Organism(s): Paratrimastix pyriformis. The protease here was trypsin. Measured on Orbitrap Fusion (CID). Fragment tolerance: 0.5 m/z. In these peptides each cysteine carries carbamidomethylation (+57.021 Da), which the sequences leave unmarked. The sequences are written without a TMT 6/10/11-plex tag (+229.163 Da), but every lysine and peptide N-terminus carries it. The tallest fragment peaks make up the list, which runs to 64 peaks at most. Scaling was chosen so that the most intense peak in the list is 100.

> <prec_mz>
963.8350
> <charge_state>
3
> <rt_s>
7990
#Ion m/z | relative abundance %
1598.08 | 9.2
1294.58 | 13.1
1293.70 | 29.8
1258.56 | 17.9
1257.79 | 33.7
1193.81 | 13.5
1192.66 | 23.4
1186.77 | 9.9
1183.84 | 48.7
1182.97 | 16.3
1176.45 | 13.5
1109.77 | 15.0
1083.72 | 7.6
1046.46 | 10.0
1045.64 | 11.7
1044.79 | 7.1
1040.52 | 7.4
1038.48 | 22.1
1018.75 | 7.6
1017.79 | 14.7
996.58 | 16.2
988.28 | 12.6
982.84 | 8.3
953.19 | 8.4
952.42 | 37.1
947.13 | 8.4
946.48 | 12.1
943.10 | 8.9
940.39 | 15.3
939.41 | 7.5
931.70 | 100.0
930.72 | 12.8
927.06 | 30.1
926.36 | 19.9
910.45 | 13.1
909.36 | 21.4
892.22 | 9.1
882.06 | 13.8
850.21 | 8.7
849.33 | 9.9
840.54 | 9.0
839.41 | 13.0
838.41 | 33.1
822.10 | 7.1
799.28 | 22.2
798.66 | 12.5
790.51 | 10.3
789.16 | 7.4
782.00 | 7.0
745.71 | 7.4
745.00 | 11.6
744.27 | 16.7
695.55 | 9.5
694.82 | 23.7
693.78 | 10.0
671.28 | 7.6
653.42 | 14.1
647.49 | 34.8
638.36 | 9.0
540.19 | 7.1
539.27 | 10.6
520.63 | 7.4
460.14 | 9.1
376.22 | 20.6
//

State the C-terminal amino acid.
K, lysine.

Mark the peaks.
647.49: b10++ | 1257.79: b21++ | 838.41: y5+ | 1293.70: b10+ | 1192.66: b9+ | 799.28: y12++ | 1038.48: y7+ | 909.36: y6+ | 376.22: y1+ | 926.36: b15++ | 653.42: y3+ | 1176.45: b20++ | 1193.81: b9+ iso1 | 910.45: y6+ iso1 | 1294.58: b10+ iso1 | 839.41: y5+ iso1 | 539.27: y2+ | 693.78: y10++ | 849.33: y13++ | 460.14: b2+

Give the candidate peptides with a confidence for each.
VMPFSTATQTPLSNFEAGQNYK
Match confidence: 99%

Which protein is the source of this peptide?
isoleucine--tRNA ligase (PAPYR_809, A0ABQ8UWE3), residues 181 to 202.

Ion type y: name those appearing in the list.
y1, y2, y3, y5, y6, y7, y10, y12 and y13.